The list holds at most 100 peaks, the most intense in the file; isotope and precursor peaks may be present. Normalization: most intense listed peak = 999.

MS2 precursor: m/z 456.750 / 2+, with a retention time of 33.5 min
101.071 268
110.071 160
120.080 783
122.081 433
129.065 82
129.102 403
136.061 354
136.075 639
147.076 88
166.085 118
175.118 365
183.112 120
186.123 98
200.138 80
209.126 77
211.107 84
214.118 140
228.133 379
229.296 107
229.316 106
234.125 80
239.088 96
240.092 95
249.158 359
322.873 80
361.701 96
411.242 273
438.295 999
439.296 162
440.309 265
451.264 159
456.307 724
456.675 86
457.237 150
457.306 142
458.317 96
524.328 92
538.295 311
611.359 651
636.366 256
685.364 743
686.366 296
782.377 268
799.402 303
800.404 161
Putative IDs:
* LNFSLYR | secure, 99%
PTMs: none; Elemental formula: C43H65N11O11; Monoisotopic mass: 911.4865 Da; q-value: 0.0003; Neutral mass: 911.485 Da; Stretches of unproven order: L5-Y6
Identified fragments: imm F 120.08, imm Y 136.08, y_1 175.12, a_2 200.14, b_2-NH3 211.11, b_2 228.13, y_3 451.26, y_4 538.30, y_5 685.36, y_5 isotope 686.37, y_6-NH3 782.38, y_6 799.40, y_6 isotope 800.40

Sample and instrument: organism=Vibrio cholerae O1 biovar El Tor str. N16961. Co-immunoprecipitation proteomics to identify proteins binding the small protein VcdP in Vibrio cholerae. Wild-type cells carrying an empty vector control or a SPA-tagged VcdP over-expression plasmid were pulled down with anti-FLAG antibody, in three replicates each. Recorded for this sample: material: cell lysate immunoprecipitate; genotype: wild type with empty vector control; treatment: anti-FLAG pull-down; medium: LB; time: mid-log phase. Cleavage enzyme: trypsin. Fragmentation: HCD; instrument: Q Exactive Plus.